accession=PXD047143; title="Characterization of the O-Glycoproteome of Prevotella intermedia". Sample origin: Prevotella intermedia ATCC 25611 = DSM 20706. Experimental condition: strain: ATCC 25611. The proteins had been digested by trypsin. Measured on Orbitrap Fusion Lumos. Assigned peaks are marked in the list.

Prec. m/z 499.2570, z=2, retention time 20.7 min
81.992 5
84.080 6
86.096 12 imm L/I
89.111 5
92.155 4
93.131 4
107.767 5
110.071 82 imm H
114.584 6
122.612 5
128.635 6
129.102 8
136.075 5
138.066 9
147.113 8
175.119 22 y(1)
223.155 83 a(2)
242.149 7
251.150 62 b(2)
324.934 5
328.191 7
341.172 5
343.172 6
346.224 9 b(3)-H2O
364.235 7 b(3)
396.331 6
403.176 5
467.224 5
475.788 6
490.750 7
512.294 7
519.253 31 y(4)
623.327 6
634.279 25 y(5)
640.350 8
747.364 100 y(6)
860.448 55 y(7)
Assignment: HLIDTNER
Match probability: 0.99
Modified residues: none
Chemical formula: C41H68N14O15
Precursor mass error: +0.6 ppm
Matched intensity: 76%
Cleavages seen: 5 of 7
Measured neutral mass: 996.499 Da
Order not fixed by the main ion series: T5-E7